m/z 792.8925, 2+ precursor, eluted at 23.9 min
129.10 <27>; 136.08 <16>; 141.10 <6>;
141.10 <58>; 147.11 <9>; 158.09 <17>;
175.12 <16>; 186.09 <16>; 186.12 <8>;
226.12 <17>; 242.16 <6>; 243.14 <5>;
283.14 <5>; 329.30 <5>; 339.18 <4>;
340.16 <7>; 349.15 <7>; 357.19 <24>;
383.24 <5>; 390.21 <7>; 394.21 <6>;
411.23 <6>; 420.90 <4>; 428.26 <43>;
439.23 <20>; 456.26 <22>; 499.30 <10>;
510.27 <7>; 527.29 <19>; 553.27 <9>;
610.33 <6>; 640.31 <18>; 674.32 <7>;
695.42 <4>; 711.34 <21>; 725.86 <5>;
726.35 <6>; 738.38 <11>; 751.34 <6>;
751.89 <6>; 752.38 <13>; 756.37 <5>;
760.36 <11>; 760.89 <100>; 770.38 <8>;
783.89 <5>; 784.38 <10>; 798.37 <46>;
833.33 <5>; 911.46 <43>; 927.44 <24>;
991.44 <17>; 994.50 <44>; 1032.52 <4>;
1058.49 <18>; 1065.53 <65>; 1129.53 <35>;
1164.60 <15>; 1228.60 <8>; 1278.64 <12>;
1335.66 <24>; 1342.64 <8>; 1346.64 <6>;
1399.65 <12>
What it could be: {"(+57.02)-KGNVAM(+15.99)LSASYSQR": "65%", "K(+57.02)GNVAM(+15.99)LSASYSQR": "25%"}
Same sequence; the site is what is uncertain.
Identified fragments under the best match: 136.08 = imm. Y | 158.09 = y1-NH3 | 175.12 = y1 | 186.12 = b1 | 226.12 = b2-NH3 | 243.14 = b2 | 339.18 = b3-H2O | 340.16 = b3-NH3 | 357.19 = b3 | 390.21 = y3 | 394.21 = b7^2+ | 428.26 = a4 | 439.23 = b4-NH3 | 456.26 = b4 | 499.30 = a5 | 510.27 = b5-NH3 | 527.29 = b5 | 553.27 = y4 | 610.33 = b6-CH4SO | 640.31 = y5 | 674.32 = b6 | 711.34 = y6 | 760.89 = precursor-CH4SO^2+ | 770.38 = b7-NH3 | 783.89 = precursor-H2O^2+ | 784.38 = precursor-NH3^2+ | 798.37 = y7 | 911.46 = y8 | 994.50 = y9-CH4SO | 1032.52 = b10 | 1058.49 = y9 | 1065.53 = y10-CH4SO | 1129.53 = y10 | 1164.60 = y11-CH4SO | 1228.60 = y11 | 1278.64 = y12-CH4SO | 1335.66 = y13-CH4SO | 1342.64 = y12 | 1399.65 = y13

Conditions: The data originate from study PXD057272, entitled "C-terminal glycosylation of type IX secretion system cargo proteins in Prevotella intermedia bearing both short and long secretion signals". The sample comes from Prevotella intermedia ATCC 25611 = DSM 20706. Anaerobic culture 24 h; membrane, vesicle and culture fluid fractions; partial TFMS deglycosylation; SDS-PAGE into 12 gel segments, in-gel trypsin digestion; nanoLC-MS/MS on Orbitrap Fusion Lumos with FAIMS (-25/-45 V), HCD and targeted CID. Proteins were subjected to digestion with trypsin. Data acquired on Orbitrap Fusion Lumos.